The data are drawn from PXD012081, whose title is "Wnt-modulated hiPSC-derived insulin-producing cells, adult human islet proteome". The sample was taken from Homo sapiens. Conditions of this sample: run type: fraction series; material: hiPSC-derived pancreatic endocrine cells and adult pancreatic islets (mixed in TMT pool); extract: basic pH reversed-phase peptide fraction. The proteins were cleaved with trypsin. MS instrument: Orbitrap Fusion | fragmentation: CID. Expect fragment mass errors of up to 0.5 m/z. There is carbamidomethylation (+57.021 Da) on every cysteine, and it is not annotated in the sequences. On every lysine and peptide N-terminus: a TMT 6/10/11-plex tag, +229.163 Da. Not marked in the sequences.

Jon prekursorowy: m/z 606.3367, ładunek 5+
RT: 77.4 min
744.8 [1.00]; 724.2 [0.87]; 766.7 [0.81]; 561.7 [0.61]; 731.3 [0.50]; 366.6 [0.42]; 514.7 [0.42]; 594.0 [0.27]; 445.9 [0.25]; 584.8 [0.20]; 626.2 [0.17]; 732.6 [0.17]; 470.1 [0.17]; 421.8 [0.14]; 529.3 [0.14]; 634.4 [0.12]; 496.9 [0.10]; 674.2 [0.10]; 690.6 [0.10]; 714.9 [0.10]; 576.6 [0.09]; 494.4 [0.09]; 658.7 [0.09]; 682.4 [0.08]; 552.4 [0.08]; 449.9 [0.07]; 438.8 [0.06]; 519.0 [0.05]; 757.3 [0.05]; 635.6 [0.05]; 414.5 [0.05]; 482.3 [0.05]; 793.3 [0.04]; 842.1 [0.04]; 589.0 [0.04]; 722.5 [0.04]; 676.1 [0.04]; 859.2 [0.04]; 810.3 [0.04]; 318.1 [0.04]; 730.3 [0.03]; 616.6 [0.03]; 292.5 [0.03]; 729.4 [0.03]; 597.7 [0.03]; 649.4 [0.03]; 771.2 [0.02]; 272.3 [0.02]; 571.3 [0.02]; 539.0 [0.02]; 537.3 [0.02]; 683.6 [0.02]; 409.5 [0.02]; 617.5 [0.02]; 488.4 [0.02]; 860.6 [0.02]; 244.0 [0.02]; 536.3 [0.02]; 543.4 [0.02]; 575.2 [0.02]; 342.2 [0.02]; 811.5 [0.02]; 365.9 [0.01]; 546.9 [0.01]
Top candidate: TEEQGIPRPLHPPPPPPVQPPQHPR (high, 99%)
Modifications: only the fixed ones; Elemental formula: C135[13C]4H216N39[15N]O36; Mass error: +2.2 ppm; Matched intensity: 69%; Backbone bonds with an ion: 12 of 24; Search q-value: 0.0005; From protein: Apoptotic chromatin condensation inducer in the nucleus (ACIN1, Q9UKV3); Protein positions: 1108-1132; Taxon: Homo sapiens; Neutral mass: 3026.647 Da
Ion assignments: 272.3 (y2) | 366.6 (y6(2+)) | 514.7 (y14(3+)) | 529.3 (b12(3+)) | 537.3 (y4) | 561.7 (b13(3+)) | 594.0 (b14(3+)) | 626.2 (b15(3+)) | 634.4 (y5) | 658.7 (b16(3+)) | 674.2 (y12(2+)) | 682.4 (y18(3+)) | 722.5 (y13(2+)) | 724.2 (b18(3+)) | 731.3 (y6) | 744.8 (b11(2+)) | 757.3 (b5-NH3) | 766.7 (b19(3+))